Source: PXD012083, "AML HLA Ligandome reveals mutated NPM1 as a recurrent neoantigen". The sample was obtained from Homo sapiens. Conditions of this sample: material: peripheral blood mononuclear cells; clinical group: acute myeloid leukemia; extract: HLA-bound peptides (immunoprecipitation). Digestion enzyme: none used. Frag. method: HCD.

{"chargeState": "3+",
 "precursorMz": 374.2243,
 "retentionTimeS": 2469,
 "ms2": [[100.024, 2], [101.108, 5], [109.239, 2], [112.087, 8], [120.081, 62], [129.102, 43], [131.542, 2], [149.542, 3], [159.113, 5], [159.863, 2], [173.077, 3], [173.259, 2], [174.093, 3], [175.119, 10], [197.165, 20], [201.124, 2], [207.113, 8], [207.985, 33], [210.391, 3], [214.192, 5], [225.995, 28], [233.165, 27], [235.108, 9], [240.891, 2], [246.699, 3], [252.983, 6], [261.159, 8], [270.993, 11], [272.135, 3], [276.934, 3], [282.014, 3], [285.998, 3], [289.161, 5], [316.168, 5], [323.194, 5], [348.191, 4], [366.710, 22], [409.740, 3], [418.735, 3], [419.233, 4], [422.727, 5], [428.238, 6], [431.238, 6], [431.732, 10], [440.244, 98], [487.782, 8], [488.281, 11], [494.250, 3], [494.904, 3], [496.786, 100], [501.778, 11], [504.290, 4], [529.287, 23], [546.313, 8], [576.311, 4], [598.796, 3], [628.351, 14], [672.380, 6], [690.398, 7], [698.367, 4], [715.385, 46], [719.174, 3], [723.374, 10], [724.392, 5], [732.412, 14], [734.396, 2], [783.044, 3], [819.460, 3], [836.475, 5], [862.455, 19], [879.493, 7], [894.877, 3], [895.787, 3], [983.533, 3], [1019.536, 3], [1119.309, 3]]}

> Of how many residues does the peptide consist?
9 residues in total.

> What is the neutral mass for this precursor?
1119.651 Da, calculated as (m/z − 1.00728) × 3.

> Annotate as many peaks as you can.
101.11 = a1 | 112.09 = immonium R-NH3 | 120.08 = immonium F | 175.12 = y1 | 201.12 = int(VT) | 207.11 = int(FS-CO) | 214.19 = a2 | 233.17 = int(LF-CO) | 235.11 = int(FS) | 261.16 = int(LF) | 272.14 = y2-NH3 | 289.16 = y2 | 323.19 = y5^2 | 348.19 = int(LFS) | 366.71 = y6^2 | 428.24 = y3-NH3 | 431.24 = y7-H2O^2 | 431.73 = y7-NH3^2 | 440.24 = y7^2 | 487.78 = y8-H2O^2 | 496.79 = y8^2 | 529.29 = y4-NH3 | 546.31 = y4 | 628.35 = y5-NH3 | 715.39 = y6-NH3 | 732.41 = y6 | 862.46 = y7-NH3

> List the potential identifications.
KLFSVTRNR (99%)

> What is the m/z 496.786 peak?
m/z 496.786 is assigned as y8^2, that is, the last 8 residues (LFSVTRNR), charge 2+.

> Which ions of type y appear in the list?
y1, y2, y4, y5, y6, y7 and y8.

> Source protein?
Nuclear pore complex protein Nup160 (NUP160, Q12769), residues 93 to 101.

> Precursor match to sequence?
m/z (calc) = 374.2244; error = -0.2 ppm.